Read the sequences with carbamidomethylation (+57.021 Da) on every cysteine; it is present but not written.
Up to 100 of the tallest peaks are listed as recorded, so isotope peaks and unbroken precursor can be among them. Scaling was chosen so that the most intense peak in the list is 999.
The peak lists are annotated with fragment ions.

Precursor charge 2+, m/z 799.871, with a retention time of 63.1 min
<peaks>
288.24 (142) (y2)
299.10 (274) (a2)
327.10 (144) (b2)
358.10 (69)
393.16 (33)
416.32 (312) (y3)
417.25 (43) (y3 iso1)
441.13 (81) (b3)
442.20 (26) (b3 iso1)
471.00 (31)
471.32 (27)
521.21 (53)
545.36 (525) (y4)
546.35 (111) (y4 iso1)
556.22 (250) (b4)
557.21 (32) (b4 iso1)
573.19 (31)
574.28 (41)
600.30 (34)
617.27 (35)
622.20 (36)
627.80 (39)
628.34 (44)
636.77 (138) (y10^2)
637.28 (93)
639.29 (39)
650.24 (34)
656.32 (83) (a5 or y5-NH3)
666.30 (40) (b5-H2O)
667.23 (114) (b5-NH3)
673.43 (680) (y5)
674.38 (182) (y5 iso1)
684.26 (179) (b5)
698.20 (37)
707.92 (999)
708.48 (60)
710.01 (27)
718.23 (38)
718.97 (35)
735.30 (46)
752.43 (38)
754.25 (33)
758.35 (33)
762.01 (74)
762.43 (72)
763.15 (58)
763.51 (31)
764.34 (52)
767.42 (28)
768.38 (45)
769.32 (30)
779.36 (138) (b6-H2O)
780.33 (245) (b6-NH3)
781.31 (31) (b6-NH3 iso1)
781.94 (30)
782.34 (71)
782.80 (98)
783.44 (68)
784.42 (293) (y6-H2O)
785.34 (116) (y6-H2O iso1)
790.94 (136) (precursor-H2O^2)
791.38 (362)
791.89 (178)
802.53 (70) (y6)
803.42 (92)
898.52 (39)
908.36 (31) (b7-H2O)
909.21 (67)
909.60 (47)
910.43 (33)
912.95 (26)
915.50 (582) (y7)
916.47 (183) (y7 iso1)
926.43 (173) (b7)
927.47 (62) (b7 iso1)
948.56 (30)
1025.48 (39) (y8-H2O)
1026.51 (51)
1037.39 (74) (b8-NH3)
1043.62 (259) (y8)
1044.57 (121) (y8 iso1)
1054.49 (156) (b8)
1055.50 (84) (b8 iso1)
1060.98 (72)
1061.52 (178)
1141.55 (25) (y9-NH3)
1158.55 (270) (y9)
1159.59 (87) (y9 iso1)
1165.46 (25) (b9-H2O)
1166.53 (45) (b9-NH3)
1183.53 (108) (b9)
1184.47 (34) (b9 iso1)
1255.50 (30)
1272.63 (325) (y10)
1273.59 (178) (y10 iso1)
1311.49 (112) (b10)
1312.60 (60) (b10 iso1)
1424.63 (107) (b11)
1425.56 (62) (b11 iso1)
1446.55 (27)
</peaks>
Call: YYNDQLEQEQLR
Probability: 0.99
Calculated mass: 1597.7372 Da
Measured neutral mass: 1597.727 Da

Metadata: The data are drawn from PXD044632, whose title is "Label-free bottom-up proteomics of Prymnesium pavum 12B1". Taxonomy: Prymnesium parvum. Conditions of this sample: strain: 12B1; material: lyophilized cell pellet; extract: tryptic peptides (urea/SDS lysate). Cleaved with trypsin. Recorded with CID fragmentation (instrument: Orbitrap Fusion). Expect fragment mass errors of up to 0.5 m/z.